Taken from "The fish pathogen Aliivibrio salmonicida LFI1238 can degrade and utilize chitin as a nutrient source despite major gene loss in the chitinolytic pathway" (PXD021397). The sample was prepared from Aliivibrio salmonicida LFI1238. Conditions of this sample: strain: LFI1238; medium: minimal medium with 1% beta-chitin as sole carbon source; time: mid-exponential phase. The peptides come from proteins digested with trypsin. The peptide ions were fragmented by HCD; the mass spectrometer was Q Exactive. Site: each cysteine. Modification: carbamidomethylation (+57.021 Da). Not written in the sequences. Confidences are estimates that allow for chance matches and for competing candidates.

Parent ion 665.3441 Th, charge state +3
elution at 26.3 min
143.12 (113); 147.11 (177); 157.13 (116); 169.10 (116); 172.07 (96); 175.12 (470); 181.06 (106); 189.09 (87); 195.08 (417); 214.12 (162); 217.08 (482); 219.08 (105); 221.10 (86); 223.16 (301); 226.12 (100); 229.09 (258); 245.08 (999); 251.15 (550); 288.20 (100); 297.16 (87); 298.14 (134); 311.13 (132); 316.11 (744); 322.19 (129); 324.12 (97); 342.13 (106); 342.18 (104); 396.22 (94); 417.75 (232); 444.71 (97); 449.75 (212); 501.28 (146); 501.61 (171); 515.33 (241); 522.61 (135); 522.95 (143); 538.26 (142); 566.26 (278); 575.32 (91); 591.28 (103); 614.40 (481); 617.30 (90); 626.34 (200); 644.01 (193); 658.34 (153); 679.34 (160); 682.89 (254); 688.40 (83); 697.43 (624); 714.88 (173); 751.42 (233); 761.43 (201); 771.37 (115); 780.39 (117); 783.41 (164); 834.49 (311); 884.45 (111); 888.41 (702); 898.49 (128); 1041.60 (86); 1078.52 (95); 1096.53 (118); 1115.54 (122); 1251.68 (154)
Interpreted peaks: y1 = 175.12, y2 = 288.20, y4 = 515.33, y5 = 614.40, y6 = 761.43, y7 = 898.49, y7 2+ = 449.75, y11 2+ = 658.34, y12 2+ = 714.88, y13 2+ = 783.41, b2 = 245.08, b3 = 316.11, b5 = 566.26, b6 = 679.34, b7 = 780.39, b10 = 1096.53, b11 2+ = 617.30, y6-CH4SO = 697.43, y7-CH4SO = 834.49, y7-CH4SO 2+ = 417.75, y11-CH4SO = 1251.68, y11-CH4SO 2+ = 626.34, y12-CH4SO 2+ = 682.89, y13-CH4SO 2+ = 751.42, b10-H2O = 1078.52, a2 = 217.08, a5 = 538.26, prec-CH4SO 3+ = 644.01, internal ALH = 322.19
Hits:
* DEALHLTSTQHM(ox)VNLLR	almost certain
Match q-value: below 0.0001 | Protein: ribonucleoside-diphosphate reductase (nrdB, B6EN44) | Taxon: Aliivibrio salmonicida | Residues the ladder does not order: D1-E2, S8-Q10, N14-L15